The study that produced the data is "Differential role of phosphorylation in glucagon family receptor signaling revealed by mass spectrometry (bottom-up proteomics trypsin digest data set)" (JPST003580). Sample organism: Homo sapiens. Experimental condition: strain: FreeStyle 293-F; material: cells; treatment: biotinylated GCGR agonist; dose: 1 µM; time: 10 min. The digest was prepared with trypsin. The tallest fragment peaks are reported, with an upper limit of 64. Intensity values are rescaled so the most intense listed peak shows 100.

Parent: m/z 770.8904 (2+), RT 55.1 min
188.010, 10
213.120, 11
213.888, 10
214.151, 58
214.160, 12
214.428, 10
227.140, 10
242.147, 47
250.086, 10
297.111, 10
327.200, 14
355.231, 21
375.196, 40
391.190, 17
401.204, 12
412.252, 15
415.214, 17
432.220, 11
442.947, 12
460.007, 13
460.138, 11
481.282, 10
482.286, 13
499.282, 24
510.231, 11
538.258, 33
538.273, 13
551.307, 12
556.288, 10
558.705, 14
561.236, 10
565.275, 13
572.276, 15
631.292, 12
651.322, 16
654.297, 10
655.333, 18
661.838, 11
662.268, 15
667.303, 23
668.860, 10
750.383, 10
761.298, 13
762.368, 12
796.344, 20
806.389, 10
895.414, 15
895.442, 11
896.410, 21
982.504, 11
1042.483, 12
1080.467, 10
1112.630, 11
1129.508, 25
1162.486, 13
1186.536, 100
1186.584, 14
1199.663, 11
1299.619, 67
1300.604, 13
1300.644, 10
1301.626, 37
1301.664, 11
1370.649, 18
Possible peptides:
  [+57.0215]-LALGSFVEEYNNK (85%)
Mods: carbamidomethylation on the N-terminus
Error: +6.0 ppm
Explained intensity: 47%
Bonds covered: 10 of 12
Source protein: DDB1- and CUL4-associated factor 7 (DCAF7, P61962)
Species: Homo sapiens
Peak identities:
188.010, 10 none
213.120, 11 none
213.888, 10 none
214.151, 58 a2
214.160, 12 none
214.428, 10 none
227.140, 10 none
242.147, 47 b2
250.086, 10 none
297.111, 10 none
327.200, 14 none
355.231, 21 b3
375.196, 40 y3
391.190, 17 none
401.204, 12 none
412.252, 15 b4
415.214, 17 none
432.220, 11 none
442.947, 12 none
460.007, 13 none
460.138, 11 none
481.282, 10 b5-H2O
482.286, 13 none
499.282, 24 b5
510.231, 11 none
538.258, 33 y4
538.273, 13 none
551.307, 12 none
556.288, 10 none
558.705, 14 none
561.236, 10 none
565.275, 13 none
572.276, 15 none
631.292, 12 none
651.322, 16 none
654.297, 10 none
655.333, 18 none
661.838, 11 none
662.268, 15 none
667.303, 23 y5
668.860, 10 none
750.383, 10 none
761.298, 13 none
762.368, 12 precursor-NH3^2
796.344, 20 y6
806.389, 10 none
895.414, 15 y7
895.442, 11 none
896.410, 21 none
982.504, 11 none
1042.483, 12 y8
1080.467, 10 none
1112.630, 11 none
1129.508, 25 y9
1162.486, 13 none
1186.536, 100 y10
1186.584, 14 none
1199.663, 11 none
1299.619, 67 y11
1300.604, 13 none
1300.644, 10 none
1301.626, 37 none
1301.664, 11 none
1370.649, 18 y12